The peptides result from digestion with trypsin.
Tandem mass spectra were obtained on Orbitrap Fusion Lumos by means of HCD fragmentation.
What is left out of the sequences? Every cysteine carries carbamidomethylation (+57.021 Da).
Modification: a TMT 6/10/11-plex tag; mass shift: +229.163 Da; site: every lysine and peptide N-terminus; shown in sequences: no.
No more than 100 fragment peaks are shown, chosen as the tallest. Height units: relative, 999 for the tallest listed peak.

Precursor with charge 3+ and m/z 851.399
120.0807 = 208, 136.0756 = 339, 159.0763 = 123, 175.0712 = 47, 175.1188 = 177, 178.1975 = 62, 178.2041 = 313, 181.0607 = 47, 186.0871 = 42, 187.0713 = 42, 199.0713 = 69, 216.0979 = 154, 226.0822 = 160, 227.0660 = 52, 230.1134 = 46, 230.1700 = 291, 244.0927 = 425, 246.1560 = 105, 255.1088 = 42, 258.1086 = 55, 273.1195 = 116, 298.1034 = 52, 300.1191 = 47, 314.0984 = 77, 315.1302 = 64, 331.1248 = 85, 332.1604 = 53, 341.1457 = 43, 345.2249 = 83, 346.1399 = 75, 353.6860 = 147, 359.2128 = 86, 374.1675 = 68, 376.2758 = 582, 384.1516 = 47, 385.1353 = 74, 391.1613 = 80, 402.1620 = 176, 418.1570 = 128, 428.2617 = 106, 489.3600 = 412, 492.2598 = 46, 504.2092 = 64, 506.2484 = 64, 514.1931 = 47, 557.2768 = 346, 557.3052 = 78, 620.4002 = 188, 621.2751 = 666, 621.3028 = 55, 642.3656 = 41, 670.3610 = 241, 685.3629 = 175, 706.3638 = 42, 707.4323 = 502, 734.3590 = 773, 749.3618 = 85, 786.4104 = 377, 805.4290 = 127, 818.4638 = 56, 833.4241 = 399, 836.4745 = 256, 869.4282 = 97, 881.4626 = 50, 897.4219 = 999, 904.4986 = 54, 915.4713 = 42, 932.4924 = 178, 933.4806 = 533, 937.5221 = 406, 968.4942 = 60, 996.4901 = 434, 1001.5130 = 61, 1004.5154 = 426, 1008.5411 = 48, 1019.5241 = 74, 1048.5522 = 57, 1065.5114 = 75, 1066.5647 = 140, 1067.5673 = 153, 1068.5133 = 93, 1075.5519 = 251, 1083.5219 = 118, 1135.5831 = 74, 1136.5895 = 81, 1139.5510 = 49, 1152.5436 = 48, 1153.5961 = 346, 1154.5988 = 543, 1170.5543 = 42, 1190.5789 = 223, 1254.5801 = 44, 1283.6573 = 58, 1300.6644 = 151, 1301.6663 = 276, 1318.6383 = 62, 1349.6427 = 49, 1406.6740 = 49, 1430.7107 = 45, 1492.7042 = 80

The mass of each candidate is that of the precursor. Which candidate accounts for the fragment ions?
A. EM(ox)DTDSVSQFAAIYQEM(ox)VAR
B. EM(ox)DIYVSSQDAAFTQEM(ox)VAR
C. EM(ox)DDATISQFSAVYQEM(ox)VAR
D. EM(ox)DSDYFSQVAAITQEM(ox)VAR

B, peptide EM(ox)DIYVSSQDAAFTQEM(ox)VAR. Series b and y, matched ions: 9 for A, 17 for B, 9 for C and 9 for D.

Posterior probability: 0.99
Labelled peaks:
175.1188 → y1
246.1560 → y2
345.2249 → y3
492.2598 → y4
621.3028 → y5
749.3618 → y6
1068.5133 → y9
1139.5510 → y10
1254.5801 → y11
359.2128 → b1
506.2484 → b2
621.2751 → b3
734.3590 → b4
897.4219 → b5
996.4901 → b6
1083.5219 → b7
1170.5543 → b8
428.2617 → y4-CH4SO
557.3052 → y5-CH4SO
685.3629 → y6-CH4SO
786.4104 → y7-CH4SO
933.4806 → y8-CH4SO
1004.5154 → y9-CH4SO
1075.5519 → y10-CH4SO
1190.5789 → y11-CH4SO
1318.6383 → y12-CH4SO
1492.7042 → y14-CH4SO
557.2768 → b3-CH4SO
670.3610 → b4-CH4SO
833.4241 → b5-CH4SO
932.4924 → b6-CH4SO
1019.5241 → b7-CH4SO
1065.5114 → b7-H2O
1152.5436 → b8-H2O
1349.6427 → b10-CH4SO
706.3638 → a4
869.4282 → a5
968.4942 → a6
258.1086 → internal-DAA
315.1302 → internal-QDA
331.1248 → internal-SQD
402.1620 → internal-SQDA
418.1570 → internal-SSQD
504.2092 → internal-QEM(ox)V
120.0807 → imm. F
136.0756 → imm. Y
230.1700 → cleaved tag